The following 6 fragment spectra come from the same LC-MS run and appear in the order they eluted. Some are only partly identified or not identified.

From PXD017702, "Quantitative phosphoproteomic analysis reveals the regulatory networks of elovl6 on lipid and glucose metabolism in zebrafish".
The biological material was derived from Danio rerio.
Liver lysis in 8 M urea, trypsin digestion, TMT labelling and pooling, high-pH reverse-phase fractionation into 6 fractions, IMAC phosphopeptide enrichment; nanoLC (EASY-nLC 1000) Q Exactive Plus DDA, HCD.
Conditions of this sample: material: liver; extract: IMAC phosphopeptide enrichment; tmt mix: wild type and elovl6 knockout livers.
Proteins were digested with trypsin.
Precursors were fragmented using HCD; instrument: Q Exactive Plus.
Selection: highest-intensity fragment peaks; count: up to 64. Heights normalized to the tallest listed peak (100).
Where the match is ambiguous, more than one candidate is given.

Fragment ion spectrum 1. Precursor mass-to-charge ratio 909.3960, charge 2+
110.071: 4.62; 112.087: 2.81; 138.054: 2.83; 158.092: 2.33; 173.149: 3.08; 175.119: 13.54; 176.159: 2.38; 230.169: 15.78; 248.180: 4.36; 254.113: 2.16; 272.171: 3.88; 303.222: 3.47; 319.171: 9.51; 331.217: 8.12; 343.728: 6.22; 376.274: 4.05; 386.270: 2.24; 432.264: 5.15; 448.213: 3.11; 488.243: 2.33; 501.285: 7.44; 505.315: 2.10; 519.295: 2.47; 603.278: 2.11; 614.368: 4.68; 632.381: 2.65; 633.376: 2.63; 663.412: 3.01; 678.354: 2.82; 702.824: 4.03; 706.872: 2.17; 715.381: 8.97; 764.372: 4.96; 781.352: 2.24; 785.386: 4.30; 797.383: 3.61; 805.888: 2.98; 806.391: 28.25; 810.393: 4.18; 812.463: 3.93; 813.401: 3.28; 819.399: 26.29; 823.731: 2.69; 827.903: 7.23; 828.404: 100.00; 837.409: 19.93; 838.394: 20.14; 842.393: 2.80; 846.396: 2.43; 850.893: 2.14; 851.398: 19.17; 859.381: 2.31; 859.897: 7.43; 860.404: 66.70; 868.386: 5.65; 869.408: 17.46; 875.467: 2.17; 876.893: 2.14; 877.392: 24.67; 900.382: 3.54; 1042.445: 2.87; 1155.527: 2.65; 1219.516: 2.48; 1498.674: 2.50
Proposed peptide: (+229.16)-TTSLS(+79.97)SSYSM(+15.99)EGSR - 35%; alternatively (+229.16)-TTSLSS(+79.97)SYSM(+15.99)EGSR - 35%; alternatively (+229.16)-TTSLSSS(+79.97)YSM(+15.99)EGSR - 15%; alternatively (+229.16)-TTSLSSSYS(+79.97)M(+15.99)EGSR - 5%
Ions assigned under the best match:
110.071: 4.62 (unknown); 112.087: 2.81 (imm R-NH3); 138.054: 2.83 (unknown); 158.092: 2.33 (y1-NH3); 173.149: 3.08 (unknown); 175.119: 13.54 (y1); 176.159: 2.38 (unknown); 230.169: 15.78 (tag ion); 248.180: 4.36 (unknown); 254.113: 2.16 (unknown); 272.171: 3.88 (unknown); 303.222: 3.47 (a1); 319.171: 9.51 (y3); 331.217: 8.12 (b1); 343.728: 6.22 (unknown); 376.274: 4.05 (unknown); 386.270: 2.24 (unknown); 432.264: 5.15 (b2); 448.213: 3.11 (y4); 488.243: 2.33 (unknown); 501.285: 7.44 (b3-H2O); 505.315: 2.10 (unknown); 519.295: 2.47 (b3); 603.278: 2.11 (unknown); 614.368: 4.68 (b4-H2O); 632.381: 2.65 (b4); 633.376: 2.63 (unknown); 663.412: 3.01 (unknown); 678.354: 2.82 (unknown); 702.824: 4.03 (unknown); 706.872: 2.17 (unknown); 715.381: 8.97 (unknown); 764.372: 4.96 (unknown); 781.352: 2.24 (unknown); 785.386: 4.30 (unknown); 797.383: 3.61 (unknown); 805.888: 2.98 (unknown); 806.391: 28.25 (unknown); 810.393: 4.18 (unknown); 812.463: 3.93 (unknown); 813.401: 3.28 (unknown); 819.399: 26.29 (unknown); 823.731: 2.69 (unknown); 827.903: 7.23 (unknown); 828.404: 100.00 (unknown); 837.409: 19.93 (unknown); 838.394: 20.14 (unknown); 842.393: 2.80 (unknown); 846.396: 2.43 (unknown); 850.893: 2.14 (unknown); 851.398: 19.17 (unknown); 859.381: 2.31 (unknown); 859.897: 7.43 (unknown); 860.404: 66.70 (parent-H3PO4²⁺); 868.386: 5.65 (unknown); 869.408: 17.46 (unknown); 875.467: 2.17 (b7-H3PO4); 876.893: 2.14 (unknown); 877.392: 24.67 (parent-CH4SO²⁺); 900.382: 3.54 (parent-H2O²⁺); 1042.445: 2.87 (unknown); 1155.527: 2.65 (unknown); 1219.516: 2.48 (unknown); 1498.674: 2.50 (unknown)

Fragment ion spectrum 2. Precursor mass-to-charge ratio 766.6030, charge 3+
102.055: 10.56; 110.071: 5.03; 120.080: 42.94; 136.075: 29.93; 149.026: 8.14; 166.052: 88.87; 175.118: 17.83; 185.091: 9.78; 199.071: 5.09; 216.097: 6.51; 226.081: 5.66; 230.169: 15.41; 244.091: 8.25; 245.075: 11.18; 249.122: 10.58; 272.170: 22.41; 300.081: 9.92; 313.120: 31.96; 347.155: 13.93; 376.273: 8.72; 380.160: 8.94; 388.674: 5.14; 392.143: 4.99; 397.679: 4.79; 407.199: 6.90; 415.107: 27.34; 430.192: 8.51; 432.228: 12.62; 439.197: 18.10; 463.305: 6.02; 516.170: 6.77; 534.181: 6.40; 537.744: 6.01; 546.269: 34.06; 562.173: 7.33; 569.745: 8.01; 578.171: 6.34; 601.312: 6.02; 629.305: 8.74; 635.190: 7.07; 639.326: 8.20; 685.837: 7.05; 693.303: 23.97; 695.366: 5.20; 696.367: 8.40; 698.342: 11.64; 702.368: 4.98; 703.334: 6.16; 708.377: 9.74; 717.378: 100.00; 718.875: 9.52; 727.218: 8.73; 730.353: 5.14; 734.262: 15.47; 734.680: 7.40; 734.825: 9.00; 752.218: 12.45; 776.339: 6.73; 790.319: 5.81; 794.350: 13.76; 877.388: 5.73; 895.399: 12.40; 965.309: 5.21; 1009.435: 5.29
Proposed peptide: (+229.16)-SDNM(+15.99)TTNEDGYDS(+79.97)DDFM(+15.99) - 85%; alternatively (+229.16)-SDNM(+15.99)TTNEDGY(+79.97)DSDDFM(+15.99) - 15%
Error: +0.3 ppm
Matched intensity: 42%
Cleavages seen: 8 of 16
Ions assigned under the best match:
102.055: 10.56 (imm E); 110.071: 5.03 (unknown); 120.080: 42.94 (imm F); 136.075: 29.93 (imm Y); 149.026: 8.14 (unknown); 166.052: 88.87 (y1); 175.118: 17.83 (unknown); 185.091: 9.78 (unknown); 199.071: 5.09 (unknown); 216.097: 6.51 (unknown); 226.081: 5.66 (unknown); 230.169: 15.41 (tag ion); 244.091: 8.25 (unknown); 245.075: 11.18 (unknown); 249.122: 10.58 (y2-CH4SO); 272.170: 22.41 (unknown); 300.081: 9.92 (unknown); 313.120: 31.96 (y2); 347.155: 13.93 (unknown); 376.273: 8.72 (unknown); 380.160: 8.94 (unknown); 388.674: 5.14 (unknown); 392.143: 4.99 (unknown); 397.679: 4.79 (unknown); 407.199: 6.90 (unknown); 415.107: 27.34 (unknown); 430.192: 8.51 (unknown); 432.228: 12.62 (b2); 439.197: 18.10 (unknown); 463.305: 6.02 (unknown); 516.170: 6.77 (unknown); 534.181: 6.40 (unknown); 537.744: 6.01 (unknown); 546.269: 34.06 (b3); 562.173: 7.33 (unknown); 569.745: 8.01 (unknown); 578.171: 6.34 (unknown); 601.312: 6.02 (unknown); 629.305: 8.74 (b4-CH4SO); 635.190: 7.07 (unknown); 639.326: 8.20 (unknown); 685.837: 7.05 (unknown); 693.303: 23.97 (b4); 695.366: 5.20 (unknown); 696.367: 8.40 (unknown); 698.342: 11.64 (unknown); 702.368: 4.98 (unknown); 703.334: 6.16 (unknown); 708.377: 9.74 (unknown); 717.378: 100.00 (unknown); 718.875: 9.52 (unknown); 727.218: 8.73 (y6-H3PO4); 730.353: 5.14 (b5-CH4SO); 734.262: 15.47 (unknown); 734.680: 7.40 (unknown); 734.825: 9.00 (unknown); 752.218: 12.45 (unknown); 776.339: 6.73 (b5-H2O); 790.319: 5.81 (unknown); 794.350: 13.76 (b5); 877.388: 5.73 (b6-H2O); 895.399: 12.40 (b6); 965.309: 5.21 (unknown); 1009.435: 5.29 (b7)

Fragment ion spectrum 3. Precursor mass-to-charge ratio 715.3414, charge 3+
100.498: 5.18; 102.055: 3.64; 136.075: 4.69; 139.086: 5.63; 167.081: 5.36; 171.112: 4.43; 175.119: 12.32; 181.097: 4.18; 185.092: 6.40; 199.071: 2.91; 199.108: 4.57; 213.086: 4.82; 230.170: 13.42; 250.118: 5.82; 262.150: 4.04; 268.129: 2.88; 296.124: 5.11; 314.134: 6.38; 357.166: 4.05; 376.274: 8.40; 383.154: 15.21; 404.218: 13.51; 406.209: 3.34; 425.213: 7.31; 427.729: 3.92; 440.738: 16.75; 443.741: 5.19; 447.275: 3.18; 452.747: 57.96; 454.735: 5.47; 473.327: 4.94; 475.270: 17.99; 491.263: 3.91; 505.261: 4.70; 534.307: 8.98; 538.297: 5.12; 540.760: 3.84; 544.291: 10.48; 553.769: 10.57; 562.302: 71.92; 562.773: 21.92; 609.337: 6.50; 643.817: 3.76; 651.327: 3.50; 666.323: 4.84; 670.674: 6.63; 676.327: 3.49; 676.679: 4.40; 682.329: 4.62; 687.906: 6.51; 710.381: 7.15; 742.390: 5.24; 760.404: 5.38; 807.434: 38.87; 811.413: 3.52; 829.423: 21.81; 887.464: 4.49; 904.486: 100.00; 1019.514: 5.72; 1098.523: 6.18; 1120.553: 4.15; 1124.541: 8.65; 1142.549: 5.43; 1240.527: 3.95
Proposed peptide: (+229.16)-SSASPTS(+79.97)PTDPPTALYSR - 98%
Error: -0.6 ppm
Matched intensity: 73%
Cleavages seen: 13 of 17
Ions assigned:
100.498: 5.18 (unknown); 102.055: 3.64 (unknown); 136.075: 4.69 (imm Y); 139.086: 5.63 (unknown); 167.081: 5.36 (int. SP-H2O); 171.112: 4.43 (int. PT-CO); 175.119: 12.32 (y1); 181.097: 4.18 (int. PT-H2O); 185.092: 6.40 (int. SP); 199.071: 2.91 (unknown); 199.108: 4.57 (int. PT); 213.086: 4.82 (int. DP); 230.170: 13.42 (tag ion); 250.118: 5.82 (unknown); 262.150: 4.04 (y2); 268.129: 2.88 (unknown); 296.124: 5.11 (int. PTD-H2O); 314.134: 6.38 (int. PTD); 357.166: 4.05 (unknown); 376.274: 8.40 (unknown); 383.154: 15.21 (unknown); 404.218: 13.51 (y7²⁺); 406.209: 3.34 (unknown); 425.213: 7.31 (y3); 427.729: 3.92 (unknown); 440.738: 16.75 (unknown); 443.741: 5.19 (y8-H2O²⁺); 447.275: 3.18 (a3); 452.747: 57.96 (y8²⁺); 454.735: 5.47 (unknown); 473.327: 4.94 (unknown); 475.270: 17.99 (b3); 491.263: 3.91 (unknown); 505.261: 4.70 (unknown); 534.307: 8.98 (a4); 538.297: 5.12 (y4); 540.760: 3.84 (unknown); 544.291: 10.48 (b4-H2O); 553.769: 10.57 (unknown); 562.302: 71.92 (b4); 562.773: 21.92 (unknown); 609.337: 6.50 (y5); 643.817: 3.76 (y12-H3PO4²⁺); 651.327: 3.50 (unknown); 666.323: 4.84 (unknown); 670.674: 6.63 (unknown); 676.327: 3.49 (unknown); 676.679: 4.40 (unknown); 682.329: 4.62 (unknown); 687.906: 6.51 (unknown); 710.381: 7.15 (y6); 742.390: 5.24 (b6-H2O); 760.404: 5.38 (b6); 807.434: 38.87 (y7); 811.413: 3.52 (unknown); 829.423: 21.81 (b7-H3PO4); 887.464: 4.49 (y8-NH3); 904.486: 100.00 (y8); 1019.514: 5.72 (y9); 1098.523: 6.18 (unknown); 1120.553: 4.15 (y10); 1124.541: 8.65 (unknown); 1142.549: 5.43 (b10-H3PO4); 1240.527: 3.95 (b10)

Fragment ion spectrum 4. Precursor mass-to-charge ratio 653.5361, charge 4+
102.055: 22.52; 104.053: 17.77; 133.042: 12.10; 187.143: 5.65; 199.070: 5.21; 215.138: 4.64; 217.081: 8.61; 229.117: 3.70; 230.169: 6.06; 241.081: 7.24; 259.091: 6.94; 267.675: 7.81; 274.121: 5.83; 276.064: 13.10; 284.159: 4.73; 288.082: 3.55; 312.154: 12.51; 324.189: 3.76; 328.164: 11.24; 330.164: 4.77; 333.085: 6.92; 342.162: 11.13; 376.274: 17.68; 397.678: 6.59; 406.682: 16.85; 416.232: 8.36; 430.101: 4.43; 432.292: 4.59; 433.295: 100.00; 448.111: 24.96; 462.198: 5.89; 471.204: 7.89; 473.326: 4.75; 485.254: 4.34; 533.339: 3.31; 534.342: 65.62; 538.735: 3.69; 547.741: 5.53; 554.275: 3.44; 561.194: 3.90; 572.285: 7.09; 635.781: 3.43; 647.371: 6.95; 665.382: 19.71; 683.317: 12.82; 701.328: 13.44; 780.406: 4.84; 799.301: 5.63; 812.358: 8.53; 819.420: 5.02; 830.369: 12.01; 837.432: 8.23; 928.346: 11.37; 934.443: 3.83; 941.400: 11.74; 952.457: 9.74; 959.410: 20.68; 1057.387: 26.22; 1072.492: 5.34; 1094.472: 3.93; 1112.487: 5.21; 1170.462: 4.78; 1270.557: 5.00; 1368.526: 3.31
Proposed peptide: (+229.16)-EGS(+79.97)SEEELDTLC(+57.02)DGDMTGK(+229.16) - 75%; alternatively (+229.16)-EGSS(+79.97)EEELDTLC(+57.02)DGDMTGK(+229.16) - 25%
Ions assigned under the best match:
102.055: 22.52 (imm E); 104.053: 17.77 (imm M); 133.042: 12.10 (imm C(cam)); 187.143: 5.65 (int. TL-CO); 199.070: 5.21 (int. SE-H2O); 215.138: 4.64 (int. TL); 217.081: 8.61 (int. SE); 229.117: 3.70 (int. LD); 230.169: 6.06 (tag ion); 241.081: 7.24 (int. EE-H2O); 259.091: 6.94 (int. EE); 267.675: 7.81 (y3²⁺); 274.121: 5.83 (int. LC(+57.02)); 276.064: 13.10 (int. C(+57.02)D); 284.159: 4.73 (unknown); 288.082: 3.55 (int. DGD); 312.154: 12.51 (int. LDT-H2O); 324.189: 3.76 (y4-H2O²⁺); 328.164: 11.24 (unknown); 330.164: 4.77 (int. LDT); 333.085: 6.92 (int. C(+57.02)DG); 342.162: 11.13 (unknown); 376.274: 17.68 (y1); 397.678: 6.59 (unknown); 406.682: 16.85 (unknown); 416.232: 8.36 (b2); 430.101: 4.43 (unknown); 432.292: 4.59 (unknown); 433.295: 100.00 (y2); 448.111: 24.96 (int. C(+57.02)DGD); 462.198: 5.89 (unknown); 471.204: 7.89 (unknown); 473.326: 4.75 (unknown); 485.254: 4.34 (b3-H3PO4); 533.339: 3.31 (unknown); 534.342: 65.62 (y3); 538.735: 3.69 (unknown); 547.741: 5.53 (y8-H2O²⁺); 554.275: 3.44 (unknown); 561.194: 3.90 (unknown); 572.285: 7.09 (b4-H3PO4); 635.781: 3.43 (unknown); 647.371: 6.95 (y4-H2O); 665.382: 19.71 (y4); 683.317: 12.82 (unknown); 701.328: 13.44 (b5-H3PO4); 780.406: 4.84 (y5); 799.301: 5.63 (b5); 812.358: 8.53 (unknown); 819.420: 5.02 (y6-H2O); 830.369: 12.01 (b6-H3PO4); 837.432: 8.23 (y6); 928.346: 11.37 (b6); 934.443: 3.83 (y7-H2O); 941.400: 11.74 (unknown); 952.457: 9.74 (y7); 959.410: 20.68 (b7-H3PO4); 1057.387: 26.22 (b7); 1072.492: 5.34 (b8-H3PO4); 1094.472: 3.93 (y8-H2O); 1112.487: 5.21 (y8); 1170.462: 4.78 (b8); 1270.557: 5.00 (unknown); 1368.526: 3.31 (b10-H2O)

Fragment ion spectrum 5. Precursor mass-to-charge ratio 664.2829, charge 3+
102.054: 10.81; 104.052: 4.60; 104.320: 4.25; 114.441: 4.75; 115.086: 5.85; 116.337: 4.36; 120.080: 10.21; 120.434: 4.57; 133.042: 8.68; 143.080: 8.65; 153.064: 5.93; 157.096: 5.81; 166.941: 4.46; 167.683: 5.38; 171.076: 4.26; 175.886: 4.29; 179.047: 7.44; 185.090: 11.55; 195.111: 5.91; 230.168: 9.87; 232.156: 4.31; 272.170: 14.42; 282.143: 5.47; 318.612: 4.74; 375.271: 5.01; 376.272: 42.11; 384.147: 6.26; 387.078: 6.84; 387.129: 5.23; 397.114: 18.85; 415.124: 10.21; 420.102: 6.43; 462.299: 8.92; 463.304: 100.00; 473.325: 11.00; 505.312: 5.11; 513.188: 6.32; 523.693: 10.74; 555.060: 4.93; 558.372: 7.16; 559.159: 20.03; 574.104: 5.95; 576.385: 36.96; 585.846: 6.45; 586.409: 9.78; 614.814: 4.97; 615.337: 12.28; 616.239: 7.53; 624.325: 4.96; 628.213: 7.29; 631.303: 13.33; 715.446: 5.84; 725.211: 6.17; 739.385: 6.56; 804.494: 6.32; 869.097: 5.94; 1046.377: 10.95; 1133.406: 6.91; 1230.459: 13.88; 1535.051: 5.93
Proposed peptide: not identified

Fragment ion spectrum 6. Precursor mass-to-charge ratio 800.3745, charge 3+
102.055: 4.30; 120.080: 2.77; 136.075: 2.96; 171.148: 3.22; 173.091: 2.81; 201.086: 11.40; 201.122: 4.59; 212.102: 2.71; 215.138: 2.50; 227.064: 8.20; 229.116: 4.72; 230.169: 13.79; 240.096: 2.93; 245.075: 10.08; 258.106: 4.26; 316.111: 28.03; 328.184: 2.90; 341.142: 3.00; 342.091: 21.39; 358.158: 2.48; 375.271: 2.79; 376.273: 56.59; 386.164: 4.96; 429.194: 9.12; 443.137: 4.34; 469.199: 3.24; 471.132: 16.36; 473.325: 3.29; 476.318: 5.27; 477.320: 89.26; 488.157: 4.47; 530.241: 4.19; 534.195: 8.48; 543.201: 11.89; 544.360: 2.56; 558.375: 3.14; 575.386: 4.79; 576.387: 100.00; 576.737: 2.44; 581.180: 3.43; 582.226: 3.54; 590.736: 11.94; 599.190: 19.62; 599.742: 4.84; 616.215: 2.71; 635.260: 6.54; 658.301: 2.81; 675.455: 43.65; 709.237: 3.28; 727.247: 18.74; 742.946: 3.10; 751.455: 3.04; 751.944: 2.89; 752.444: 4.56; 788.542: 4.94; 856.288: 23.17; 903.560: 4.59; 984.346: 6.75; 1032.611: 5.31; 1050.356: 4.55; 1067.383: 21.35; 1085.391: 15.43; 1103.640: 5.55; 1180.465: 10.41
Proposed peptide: (+42.01)-S(+79.97)DDEQQEQTIAEDLVVTK(+229.16) - 99%
Error: +1.0 ppm
Matched intensity: 78%
Cleavages seen: 8 of 17
Ions assigned:
102.055: 4.30 (imm E); 120.080: 2.77 (unknown); 136.075: 2.96 (unknown); 171.148: 3.22 (unknown); 173.091: 2.81 (int. AE-CO); 201.086: 11.40 (int. AE); 201.122: 4.59 (int. VT); 212.102: 2.71 (unknown); 215.138: 2.50 (int. TI); 227.064: 8.20 (b2-H3PO4); 229.116: 4.72 (int. DL); 230.169: 13.79 (tag ion); 240.096: 2.93 (int. EQ-H2O); 245.075: 10.08 (int. DE); 258.106: 4.26 (int. EQ); 316.111: 28.03 (int. AED); 328.184: 2.90 (int. DLV); 341.142: 3.00 (unknown); 342.091: 21.39 (b3-H3PO4); 358.158: 2.48 (int. EDL); 375.271: 2.79 (unknown); 376.273: 56.59 (y1); 386.164: 4.96 (int. EQQ); 429.194: 9.12 (int. IAED); 443.137: 4.34 (unknown); 469.199: 3.24 (unknown); 471.132: 16.36 (b4-H3PO4); 473.325: 3.29 (unknown); 476.318: 5.27 (unknown); 477.320: 89.26 (y2); 488.157: 4.47 (int. DDEQ); 530.241: 4.19 (unknown); 534.195: 8.48 (unknown); 543.201: 11.89 (unknown); 544.360: 2.56 (unknown); 558.375: 3.14 (y3-H2O); 575.386: 4.79 (unknown); 576.387: 100.00 (y3); 576.737: 2.44 (unknown); 581.180: 3.43 (unknown); 582.226: 3.54 (unknown); 590.736: 11.94 (unknown); 599.190: 19.62 (b5-H3PO4); 599.742: 4.84 (unknown); 616.215: 2.71 (unknown); 635.260: 6.54 (unknown); 658.301: 2.81 (unknown); 675.455: 43.65 (y4); 709.237: 3.28 (unknown); 727.247: 18.74 (b6-H3PO4); 742.946: 3.10 (unknown); 751.455: 3.04 (unknown); 751.944: 2.89 (unknown); 752.444: 4.56 (unknown); 788.542: 4.94 (y5); 856.288: 23.17 (b7-H3PO4); 903.560: 4.59 (y6); 984.346: 6.75 (b8-H3PO4); 1032.611: 5.31 (y7); 1050.356: 4.55 (unknown); 1067.383: 21.35 (unknown); 1085.391: 15.43 (b9-H3PO4); 1103.640: 5.55 (y8); 1180.465: 10.41 (unknown)